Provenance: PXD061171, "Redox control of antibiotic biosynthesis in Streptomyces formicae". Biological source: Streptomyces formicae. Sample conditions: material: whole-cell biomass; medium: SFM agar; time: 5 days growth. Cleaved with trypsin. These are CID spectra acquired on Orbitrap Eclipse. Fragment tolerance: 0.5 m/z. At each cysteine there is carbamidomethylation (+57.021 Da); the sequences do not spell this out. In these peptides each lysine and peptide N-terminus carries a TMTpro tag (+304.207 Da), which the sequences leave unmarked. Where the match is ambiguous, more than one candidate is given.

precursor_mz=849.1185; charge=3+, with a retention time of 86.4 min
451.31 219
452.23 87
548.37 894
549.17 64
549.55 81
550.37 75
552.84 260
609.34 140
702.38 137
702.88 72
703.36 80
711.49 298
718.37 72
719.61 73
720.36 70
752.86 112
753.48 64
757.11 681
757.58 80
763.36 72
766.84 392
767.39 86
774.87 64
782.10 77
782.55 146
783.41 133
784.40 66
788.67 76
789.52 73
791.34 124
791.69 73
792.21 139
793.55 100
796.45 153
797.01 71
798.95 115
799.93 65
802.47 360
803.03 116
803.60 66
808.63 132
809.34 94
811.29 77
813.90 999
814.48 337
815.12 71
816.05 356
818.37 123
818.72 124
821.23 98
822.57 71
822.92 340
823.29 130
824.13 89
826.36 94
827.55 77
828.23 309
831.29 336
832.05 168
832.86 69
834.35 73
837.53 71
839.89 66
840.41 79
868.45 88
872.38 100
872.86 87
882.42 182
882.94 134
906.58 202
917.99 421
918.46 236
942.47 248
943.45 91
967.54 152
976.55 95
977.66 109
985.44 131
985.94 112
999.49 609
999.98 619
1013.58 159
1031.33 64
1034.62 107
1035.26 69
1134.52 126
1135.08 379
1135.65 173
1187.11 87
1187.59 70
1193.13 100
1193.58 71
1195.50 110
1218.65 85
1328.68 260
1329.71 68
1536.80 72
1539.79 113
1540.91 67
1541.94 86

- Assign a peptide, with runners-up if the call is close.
  YITGVEHIWEACAYPK
Confidence in the match: almost certain, 98%
Other candidates: -

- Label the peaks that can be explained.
  451.31 y1; 548.37 y2; 711.49 y3; 782.55 y4; 942.47 y5; 1013.58 y6; 1328.68 y8; 967.54 b6; 552.84 b7 2+; 609.34 b8 2+; 702.38 b9 2+; 766.84 b10 2+; 802.47 b11 2+; 882.42 b12 2+; 917.99 b13 2+; 999.98 b14 2+; 793.55 b11-H2O 2+; 452.23 y1 iso1; 549.17 y2 iso1; 943.45 y5 iso1; 1329.71 y8 iso1

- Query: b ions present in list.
  b6, b7, b8, b9, b10, b11, b12, b13 and b14.